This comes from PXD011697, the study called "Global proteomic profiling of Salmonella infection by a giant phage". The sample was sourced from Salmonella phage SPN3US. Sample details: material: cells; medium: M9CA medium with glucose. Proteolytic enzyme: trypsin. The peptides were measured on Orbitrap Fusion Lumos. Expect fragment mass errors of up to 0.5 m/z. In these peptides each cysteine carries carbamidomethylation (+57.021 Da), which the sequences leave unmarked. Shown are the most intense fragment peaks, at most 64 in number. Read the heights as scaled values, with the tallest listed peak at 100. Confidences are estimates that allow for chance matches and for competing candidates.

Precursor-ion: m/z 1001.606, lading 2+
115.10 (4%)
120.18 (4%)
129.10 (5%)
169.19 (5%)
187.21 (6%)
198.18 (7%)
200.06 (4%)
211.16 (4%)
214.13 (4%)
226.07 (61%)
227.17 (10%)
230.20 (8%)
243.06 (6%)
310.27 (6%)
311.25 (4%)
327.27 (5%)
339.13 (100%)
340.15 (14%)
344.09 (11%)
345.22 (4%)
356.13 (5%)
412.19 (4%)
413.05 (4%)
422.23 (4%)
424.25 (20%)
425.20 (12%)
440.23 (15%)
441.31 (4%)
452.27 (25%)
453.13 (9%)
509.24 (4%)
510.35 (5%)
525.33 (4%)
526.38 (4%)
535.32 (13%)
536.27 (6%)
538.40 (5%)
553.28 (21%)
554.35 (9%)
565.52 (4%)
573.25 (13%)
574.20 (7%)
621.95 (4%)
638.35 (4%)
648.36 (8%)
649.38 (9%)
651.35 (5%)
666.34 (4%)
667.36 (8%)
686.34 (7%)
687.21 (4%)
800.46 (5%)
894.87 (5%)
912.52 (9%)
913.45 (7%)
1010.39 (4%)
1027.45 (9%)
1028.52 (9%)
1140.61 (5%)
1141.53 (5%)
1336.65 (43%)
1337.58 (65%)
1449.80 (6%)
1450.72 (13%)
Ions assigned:
- y6, 573.25
- y7, 686.34
- y9, 912.52
- y10, 1027.45
- y11, 1140.61
- y13, 1336.65
- y14, 1449.80
- b4, 440.23
- b5, 553.28
- b6, 666.34
- y2-H2O, 214.13
- b4-H2O, 422.23
- b5-H2O, 535.32
- b6-H2O, 648.36
- b6-NH3, 649.38
- a2, 187.21
- a4, 412.19
- a5, 525.33
- a6, 638.35
- b4+i, 441.31
- b5+i, 554.35
- y7+i, 687.21
Rank 1: ITPQLLPVIDLLIGNLGGR
Certainty: 99%
Other candidates: none found
Chemical formula: C92H160N24O25
Theoretical neutral mass: 2001.1986 Da
Explained intensity: 29%
Bond coverage: 8 of 18
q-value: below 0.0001
Taxon: Salmonella phage
Stretches of unproven order: I1-Q4, P7-V8, G14-R19